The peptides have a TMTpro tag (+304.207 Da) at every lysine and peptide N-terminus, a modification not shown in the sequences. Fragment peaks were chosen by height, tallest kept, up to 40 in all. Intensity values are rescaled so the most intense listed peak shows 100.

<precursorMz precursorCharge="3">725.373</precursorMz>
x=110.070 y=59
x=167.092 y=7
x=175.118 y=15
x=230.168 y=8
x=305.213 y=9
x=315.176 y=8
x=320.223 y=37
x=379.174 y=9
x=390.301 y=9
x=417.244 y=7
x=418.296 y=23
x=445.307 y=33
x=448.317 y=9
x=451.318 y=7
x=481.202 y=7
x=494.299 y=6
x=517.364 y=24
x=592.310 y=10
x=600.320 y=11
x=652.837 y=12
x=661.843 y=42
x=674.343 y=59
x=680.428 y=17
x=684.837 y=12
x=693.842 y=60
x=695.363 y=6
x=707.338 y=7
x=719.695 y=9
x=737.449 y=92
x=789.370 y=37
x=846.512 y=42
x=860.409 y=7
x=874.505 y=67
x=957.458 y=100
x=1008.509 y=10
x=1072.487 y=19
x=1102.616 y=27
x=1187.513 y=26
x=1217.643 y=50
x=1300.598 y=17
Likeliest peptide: IVYGHLDDPAN[Deamidated]QEIER
Reliability: confident
Modifications: deamidation on N11; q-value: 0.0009; Organism: Mus musculus; Observed mass: 2173.097 Da; Residues the ladder does not order: Q12-E13, I14-E15
Identified fragments:
x=110.070 y=59 immonium H
x=167.092 y=7 unknown
x=175.118 y=15 y1+
x=230.168 y=8 unknown
x=305.213 y=9 whole tag
x=315.176 y=8 unknown
x=320.223 y=37 unknown
x=379.174 y=9 unknown
x=390.301 y=9 a1+
x=417.244 y=7 y3+
x=418.296 y=23 b1+
x=445.307 y=33 unknown
x=448.317 y=9 unknown
x=451.318 y=7 unknown
x=481.202 y=7 internal HLDD
x=494.299 y=6 b6++
x=517.364 y=24 b2+
x=592.310 y=10 unknown
x=600.320 y=11 b8-H2O++
x=652.837 y=12 unknown
x=661.843 y=42 unknown
x=674.343 y=59 y5+
x=680.428 y=17 b3+
x=684.837 y=12 unknown
x=693.842 y=60 unknown
x=695.363 y=6 unknown
x=707.338 y=7 unknown
x=719.695 y=9 prec-NH3+++
x=737.449 y=92 b4+
x=789.370 y=37 y6+
x=846.512 y=42 a5+
x=860.409 y=7 y7+
x=874.505 y=67 b5+
x=957.458 y=100 y8+
x=1008.509 y=10 unknown
x=1072.487 y=19 y9+
x=1102.616 y=27 b7+
x=1187.513 y=26 y10+
x=1217.643 y=50 b8+
x=1300.598 y=17 y11+

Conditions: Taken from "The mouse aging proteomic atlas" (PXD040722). The origin of the sample is Mus musculus. Sample details: strain: C57BL/6J; genotype: wild type; mixed in run: ages 6, 15, 24 and 30 months. Digested with trypsin. Acquisition instrument: Orbitrap Fusion Lumos.